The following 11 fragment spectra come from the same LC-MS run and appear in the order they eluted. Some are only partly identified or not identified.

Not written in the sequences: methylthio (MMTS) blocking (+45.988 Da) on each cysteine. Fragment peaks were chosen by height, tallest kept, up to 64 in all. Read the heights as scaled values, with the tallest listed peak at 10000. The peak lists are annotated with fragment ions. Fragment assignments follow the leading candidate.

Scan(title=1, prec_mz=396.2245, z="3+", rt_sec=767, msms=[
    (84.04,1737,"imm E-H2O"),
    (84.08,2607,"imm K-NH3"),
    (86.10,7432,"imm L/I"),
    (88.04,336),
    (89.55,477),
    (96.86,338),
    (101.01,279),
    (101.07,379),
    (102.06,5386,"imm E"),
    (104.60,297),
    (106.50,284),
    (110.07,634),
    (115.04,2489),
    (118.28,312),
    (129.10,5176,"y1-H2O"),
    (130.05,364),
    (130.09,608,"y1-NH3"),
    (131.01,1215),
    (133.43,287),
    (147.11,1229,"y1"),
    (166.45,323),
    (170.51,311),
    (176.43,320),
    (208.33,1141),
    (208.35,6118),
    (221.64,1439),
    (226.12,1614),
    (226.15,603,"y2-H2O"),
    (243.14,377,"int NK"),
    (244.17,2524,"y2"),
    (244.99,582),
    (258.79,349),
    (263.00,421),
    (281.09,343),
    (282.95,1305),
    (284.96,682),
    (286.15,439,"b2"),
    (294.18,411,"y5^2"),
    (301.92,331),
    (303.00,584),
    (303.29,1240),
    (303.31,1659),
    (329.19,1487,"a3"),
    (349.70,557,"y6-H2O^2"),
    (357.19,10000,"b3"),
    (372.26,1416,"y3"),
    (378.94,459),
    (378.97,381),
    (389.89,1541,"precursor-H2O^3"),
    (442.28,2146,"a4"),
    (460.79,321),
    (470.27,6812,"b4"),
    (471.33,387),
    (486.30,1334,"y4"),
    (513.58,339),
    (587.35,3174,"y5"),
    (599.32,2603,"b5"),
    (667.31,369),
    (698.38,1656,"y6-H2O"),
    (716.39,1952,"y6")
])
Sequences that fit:
#1 REAIETNKPK at M+1: secure, 99%

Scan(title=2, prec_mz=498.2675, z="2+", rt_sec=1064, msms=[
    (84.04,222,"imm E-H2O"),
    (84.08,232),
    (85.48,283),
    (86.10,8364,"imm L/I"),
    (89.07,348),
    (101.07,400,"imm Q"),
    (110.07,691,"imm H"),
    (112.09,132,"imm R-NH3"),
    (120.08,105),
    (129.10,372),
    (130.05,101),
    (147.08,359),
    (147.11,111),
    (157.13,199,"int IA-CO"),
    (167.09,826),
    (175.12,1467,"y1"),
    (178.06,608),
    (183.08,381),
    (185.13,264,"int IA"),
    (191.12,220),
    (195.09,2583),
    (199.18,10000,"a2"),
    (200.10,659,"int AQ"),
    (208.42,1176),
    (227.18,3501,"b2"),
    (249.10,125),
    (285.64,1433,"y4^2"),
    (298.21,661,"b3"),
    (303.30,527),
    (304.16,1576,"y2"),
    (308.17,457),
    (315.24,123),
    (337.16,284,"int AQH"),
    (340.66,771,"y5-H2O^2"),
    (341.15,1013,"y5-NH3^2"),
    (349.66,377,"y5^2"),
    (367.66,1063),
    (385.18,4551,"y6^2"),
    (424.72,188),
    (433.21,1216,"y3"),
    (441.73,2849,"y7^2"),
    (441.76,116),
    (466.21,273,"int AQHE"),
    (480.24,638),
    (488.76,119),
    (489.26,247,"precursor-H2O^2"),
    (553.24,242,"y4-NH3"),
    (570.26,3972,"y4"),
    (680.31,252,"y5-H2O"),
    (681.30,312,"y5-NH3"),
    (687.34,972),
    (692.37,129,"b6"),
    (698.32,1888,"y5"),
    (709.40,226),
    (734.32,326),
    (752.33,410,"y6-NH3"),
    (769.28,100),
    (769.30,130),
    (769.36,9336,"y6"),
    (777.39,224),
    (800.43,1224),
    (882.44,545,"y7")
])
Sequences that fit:
#1 LIAQHEER: secure, 99%

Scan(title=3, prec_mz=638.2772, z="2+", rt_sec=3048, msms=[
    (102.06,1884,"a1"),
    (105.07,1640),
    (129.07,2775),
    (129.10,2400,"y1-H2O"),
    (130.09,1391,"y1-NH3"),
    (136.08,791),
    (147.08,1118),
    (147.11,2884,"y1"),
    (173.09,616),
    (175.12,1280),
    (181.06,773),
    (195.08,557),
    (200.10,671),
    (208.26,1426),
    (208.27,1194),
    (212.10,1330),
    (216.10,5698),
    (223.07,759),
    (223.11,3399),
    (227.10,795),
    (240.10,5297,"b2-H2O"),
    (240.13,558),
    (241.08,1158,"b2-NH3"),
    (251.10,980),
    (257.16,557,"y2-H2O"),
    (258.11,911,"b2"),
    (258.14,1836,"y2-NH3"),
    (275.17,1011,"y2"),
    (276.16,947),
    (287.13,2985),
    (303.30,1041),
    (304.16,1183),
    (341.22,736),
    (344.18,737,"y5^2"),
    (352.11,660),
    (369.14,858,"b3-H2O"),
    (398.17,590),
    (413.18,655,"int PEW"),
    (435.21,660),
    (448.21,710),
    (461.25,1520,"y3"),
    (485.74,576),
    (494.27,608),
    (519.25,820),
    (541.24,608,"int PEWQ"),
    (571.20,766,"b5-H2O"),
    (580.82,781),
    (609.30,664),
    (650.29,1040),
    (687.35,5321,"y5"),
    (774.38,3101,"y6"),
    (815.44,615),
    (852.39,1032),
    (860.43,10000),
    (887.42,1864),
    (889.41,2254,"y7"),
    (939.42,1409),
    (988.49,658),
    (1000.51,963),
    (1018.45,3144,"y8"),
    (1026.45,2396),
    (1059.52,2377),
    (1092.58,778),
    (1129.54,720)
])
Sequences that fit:
#1 EQEDSPEWQK: secure, 99%

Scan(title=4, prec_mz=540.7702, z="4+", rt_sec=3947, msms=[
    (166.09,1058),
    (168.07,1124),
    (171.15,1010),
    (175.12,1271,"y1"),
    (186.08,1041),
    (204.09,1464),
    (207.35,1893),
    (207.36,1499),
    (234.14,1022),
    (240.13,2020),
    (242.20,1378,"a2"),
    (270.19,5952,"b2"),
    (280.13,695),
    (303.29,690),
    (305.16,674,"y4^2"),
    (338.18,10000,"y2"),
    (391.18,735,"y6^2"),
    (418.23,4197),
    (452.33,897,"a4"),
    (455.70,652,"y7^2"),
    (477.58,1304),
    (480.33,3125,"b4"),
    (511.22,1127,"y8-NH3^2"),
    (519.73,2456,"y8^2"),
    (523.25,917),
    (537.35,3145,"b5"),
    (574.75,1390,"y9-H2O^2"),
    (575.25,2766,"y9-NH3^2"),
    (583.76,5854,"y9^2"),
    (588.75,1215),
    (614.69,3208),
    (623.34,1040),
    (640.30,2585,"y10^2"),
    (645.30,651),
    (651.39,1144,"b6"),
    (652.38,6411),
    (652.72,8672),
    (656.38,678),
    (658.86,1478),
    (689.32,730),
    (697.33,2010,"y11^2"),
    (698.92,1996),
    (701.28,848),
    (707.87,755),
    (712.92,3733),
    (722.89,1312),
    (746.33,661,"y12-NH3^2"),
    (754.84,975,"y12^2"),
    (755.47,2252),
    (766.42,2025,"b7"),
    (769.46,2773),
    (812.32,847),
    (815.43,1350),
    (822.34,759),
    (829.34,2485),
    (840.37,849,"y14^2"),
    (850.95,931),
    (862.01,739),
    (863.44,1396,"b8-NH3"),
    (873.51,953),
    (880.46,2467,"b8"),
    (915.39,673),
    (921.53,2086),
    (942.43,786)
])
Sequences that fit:
#1 RIPLGNDNIQQEGDRDYR at M+1: secure, 99%

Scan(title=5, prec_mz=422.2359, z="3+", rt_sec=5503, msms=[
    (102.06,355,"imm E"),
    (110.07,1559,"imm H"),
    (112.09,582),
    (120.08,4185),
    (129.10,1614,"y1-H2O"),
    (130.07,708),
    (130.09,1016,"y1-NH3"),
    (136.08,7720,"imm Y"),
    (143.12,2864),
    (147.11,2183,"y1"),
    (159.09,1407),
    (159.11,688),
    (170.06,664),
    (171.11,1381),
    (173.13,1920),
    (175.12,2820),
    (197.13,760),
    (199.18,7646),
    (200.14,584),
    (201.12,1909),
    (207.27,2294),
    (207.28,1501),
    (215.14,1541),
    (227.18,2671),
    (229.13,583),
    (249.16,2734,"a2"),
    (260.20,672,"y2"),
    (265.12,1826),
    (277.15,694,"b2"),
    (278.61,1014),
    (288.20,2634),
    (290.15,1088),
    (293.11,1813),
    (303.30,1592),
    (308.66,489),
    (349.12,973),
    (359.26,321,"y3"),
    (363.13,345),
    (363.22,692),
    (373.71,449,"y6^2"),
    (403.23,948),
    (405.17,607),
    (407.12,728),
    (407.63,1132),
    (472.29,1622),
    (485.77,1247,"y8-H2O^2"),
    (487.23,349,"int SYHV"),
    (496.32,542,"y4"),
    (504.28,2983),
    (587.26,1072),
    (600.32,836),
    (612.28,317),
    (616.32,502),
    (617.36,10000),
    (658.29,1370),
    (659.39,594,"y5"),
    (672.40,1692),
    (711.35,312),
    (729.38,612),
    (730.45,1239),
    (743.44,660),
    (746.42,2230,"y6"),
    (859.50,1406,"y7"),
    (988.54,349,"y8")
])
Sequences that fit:
#1 LYELSYHVIK: secure, 99%

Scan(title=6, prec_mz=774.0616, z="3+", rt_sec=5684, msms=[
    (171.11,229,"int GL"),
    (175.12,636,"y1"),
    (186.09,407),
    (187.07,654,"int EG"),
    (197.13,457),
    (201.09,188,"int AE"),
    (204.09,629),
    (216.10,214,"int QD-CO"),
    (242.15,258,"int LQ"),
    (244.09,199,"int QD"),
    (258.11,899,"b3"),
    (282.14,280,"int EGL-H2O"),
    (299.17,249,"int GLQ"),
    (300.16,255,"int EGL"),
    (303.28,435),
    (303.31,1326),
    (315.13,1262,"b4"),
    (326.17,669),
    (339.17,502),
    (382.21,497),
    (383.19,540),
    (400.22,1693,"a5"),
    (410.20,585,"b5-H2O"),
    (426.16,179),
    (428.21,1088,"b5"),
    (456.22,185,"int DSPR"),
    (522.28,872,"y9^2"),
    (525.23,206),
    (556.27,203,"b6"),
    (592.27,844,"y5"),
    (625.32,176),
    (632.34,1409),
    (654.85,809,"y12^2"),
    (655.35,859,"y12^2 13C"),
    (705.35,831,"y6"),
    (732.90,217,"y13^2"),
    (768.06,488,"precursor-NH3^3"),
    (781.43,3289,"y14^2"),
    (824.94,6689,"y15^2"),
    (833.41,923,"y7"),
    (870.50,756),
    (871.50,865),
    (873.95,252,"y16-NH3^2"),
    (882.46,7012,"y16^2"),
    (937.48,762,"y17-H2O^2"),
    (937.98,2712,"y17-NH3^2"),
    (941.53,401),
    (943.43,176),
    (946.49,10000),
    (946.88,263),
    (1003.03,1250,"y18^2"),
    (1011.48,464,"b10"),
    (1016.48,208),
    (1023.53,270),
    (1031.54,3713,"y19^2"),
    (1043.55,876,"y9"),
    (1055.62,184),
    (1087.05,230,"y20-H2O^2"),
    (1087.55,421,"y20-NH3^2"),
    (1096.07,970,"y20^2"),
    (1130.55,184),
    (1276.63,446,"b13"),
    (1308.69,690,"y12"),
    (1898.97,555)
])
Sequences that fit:
#1 GAEGLQDSPRPPAPLQLNSSER at M+1: secure, 99%

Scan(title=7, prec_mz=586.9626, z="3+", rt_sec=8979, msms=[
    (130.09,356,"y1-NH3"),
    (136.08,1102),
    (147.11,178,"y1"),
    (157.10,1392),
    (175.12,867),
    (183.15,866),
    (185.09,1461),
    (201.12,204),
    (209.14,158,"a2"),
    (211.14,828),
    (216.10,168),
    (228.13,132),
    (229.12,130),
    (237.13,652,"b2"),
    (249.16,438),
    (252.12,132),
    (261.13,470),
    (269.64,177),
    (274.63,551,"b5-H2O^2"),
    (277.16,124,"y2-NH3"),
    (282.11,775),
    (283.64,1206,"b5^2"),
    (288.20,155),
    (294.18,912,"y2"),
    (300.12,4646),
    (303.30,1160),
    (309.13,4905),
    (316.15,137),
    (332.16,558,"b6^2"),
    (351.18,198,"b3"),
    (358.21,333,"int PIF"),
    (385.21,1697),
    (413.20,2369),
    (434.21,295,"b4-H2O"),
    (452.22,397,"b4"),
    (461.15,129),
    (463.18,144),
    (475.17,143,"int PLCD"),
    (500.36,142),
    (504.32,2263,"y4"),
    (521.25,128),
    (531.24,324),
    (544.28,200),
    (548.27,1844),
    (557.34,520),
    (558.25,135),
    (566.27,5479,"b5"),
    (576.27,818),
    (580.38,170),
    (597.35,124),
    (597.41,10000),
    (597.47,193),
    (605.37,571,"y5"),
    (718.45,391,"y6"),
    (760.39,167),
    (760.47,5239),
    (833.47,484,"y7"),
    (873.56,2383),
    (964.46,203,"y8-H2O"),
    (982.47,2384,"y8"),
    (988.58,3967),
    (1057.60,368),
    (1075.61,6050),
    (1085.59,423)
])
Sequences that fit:
#1 HVNTNPLCDLTPIFK at M+1: secure, 99%

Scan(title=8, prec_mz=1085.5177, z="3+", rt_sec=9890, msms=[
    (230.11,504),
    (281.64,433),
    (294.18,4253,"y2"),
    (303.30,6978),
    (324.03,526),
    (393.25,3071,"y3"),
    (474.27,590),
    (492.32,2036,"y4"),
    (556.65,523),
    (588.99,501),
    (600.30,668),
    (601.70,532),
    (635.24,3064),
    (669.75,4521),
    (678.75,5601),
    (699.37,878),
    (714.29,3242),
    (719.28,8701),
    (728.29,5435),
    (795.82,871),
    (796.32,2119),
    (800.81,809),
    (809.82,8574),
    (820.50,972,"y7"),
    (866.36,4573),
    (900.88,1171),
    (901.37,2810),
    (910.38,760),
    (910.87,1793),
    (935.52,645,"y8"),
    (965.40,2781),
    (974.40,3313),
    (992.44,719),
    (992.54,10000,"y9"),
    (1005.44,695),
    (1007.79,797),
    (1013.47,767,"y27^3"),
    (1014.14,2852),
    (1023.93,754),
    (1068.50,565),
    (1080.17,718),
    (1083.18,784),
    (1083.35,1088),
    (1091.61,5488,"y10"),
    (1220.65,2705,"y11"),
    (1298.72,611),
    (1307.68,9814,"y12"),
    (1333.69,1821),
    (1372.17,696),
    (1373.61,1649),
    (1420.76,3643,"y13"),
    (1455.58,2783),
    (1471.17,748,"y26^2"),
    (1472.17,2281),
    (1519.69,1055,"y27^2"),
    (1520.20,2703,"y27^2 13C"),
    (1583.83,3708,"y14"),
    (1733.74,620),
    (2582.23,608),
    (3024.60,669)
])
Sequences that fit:
#1 LTPPVQEEMGHCDSVYLSEVGDTQVVVFK at M+2: favoured, 80%
#2 LTPPVQ[Deamidated]EEMGHCDSVYLSEVGDTQVVVFK at M+1: outside chance, 10%

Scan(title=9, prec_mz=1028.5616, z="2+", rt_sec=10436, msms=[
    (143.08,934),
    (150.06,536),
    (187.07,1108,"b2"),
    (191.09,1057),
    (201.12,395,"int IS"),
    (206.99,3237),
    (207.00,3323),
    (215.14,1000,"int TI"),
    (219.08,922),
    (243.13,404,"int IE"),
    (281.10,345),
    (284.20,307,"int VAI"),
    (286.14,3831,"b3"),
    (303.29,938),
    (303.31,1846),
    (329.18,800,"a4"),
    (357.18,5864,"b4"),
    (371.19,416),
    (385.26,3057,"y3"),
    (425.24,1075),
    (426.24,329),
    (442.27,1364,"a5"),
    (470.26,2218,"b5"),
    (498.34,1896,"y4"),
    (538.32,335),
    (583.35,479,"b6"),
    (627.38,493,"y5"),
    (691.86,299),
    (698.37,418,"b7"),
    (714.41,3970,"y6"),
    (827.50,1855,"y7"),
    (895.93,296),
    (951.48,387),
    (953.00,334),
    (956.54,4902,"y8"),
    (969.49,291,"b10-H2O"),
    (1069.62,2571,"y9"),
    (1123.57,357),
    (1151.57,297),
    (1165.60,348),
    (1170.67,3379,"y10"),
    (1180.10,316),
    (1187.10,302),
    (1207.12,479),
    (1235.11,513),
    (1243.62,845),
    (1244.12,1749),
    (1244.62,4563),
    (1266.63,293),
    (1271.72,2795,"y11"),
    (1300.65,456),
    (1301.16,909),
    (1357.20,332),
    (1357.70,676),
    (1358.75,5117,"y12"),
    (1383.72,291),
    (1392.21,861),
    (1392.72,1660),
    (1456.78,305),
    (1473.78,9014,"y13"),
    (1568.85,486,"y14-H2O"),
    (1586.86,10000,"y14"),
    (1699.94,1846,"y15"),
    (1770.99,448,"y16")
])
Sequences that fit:
#1 GEVAILDSTTIEISELPIR: secure, 99%

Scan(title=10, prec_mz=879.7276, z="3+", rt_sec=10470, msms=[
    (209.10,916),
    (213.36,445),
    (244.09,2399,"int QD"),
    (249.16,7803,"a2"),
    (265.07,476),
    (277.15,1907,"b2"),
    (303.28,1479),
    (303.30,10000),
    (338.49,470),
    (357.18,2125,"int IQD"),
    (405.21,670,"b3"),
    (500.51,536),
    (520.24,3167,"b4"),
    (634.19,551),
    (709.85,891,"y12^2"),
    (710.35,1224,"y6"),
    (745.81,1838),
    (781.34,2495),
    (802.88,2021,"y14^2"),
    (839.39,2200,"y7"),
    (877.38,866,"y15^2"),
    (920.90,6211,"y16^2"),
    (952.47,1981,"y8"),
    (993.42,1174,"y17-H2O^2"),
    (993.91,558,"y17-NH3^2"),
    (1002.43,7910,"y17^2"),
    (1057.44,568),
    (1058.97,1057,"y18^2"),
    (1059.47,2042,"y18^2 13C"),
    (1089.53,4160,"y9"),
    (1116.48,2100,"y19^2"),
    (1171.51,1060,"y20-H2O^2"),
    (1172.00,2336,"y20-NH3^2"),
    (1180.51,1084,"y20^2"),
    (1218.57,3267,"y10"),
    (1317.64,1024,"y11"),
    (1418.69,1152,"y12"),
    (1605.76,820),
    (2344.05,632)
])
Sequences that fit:
#1 YIQDIYSCGETVEHLEESTAFR at M+1: secure, 99%

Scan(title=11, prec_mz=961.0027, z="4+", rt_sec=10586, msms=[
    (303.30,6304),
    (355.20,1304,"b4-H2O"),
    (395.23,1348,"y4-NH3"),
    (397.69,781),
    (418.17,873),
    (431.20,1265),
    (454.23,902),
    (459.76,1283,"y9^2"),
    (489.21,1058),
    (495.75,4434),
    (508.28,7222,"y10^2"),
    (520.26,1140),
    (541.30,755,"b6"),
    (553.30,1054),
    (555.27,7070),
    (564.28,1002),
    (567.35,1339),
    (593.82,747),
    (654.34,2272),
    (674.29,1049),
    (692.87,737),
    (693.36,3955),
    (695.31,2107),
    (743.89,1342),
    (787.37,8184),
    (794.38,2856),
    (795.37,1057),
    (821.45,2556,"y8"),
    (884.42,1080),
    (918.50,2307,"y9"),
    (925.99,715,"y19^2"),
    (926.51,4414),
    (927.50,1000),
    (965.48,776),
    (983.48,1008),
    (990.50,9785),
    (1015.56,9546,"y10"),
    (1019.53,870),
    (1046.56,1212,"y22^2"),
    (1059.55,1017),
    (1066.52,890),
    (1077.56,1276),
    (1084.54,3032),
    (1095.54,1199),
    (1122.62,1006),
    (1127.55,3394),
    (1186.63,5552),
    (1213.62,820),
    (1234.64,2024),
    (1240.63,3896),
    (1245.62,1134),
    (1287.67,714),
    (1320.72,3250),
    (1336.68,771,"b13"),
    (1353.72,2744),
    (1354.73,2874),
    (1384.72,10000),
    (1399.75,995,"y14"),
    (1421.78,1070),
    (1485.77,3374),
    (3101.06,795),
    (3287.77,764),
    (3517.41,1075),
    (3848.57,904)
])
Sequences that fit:
#1 TASLPAIPN[Deamidated]PFPELTGAAPGSPPSVAPSSLPPPPSQPPAK: uncertain, 55%
#2 another sequence or form: uncertain, 45%

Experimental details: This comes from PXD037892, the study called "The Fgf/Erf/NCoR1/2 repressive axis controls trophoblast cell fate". The sample was sourced from Mus musculus. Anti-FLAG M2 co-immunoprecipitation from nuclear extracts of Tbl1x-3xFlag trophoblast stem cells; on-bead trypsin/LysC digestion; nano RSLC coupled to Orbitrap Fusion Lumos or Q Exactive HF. Experimental condition: strain: TSGFP trophoblast stem cell line; material: trophoblast stem cells; genotype: Tbl1x-3xFlag overexpression; treatment: PD0325901; dose: 3 µM; extract: anti-FLAG co-immunoprecipitation of nuclear extract, on-bead digest; method: Q Exactive HF. The digesting enzyme was trypsin. These are HCD spectra.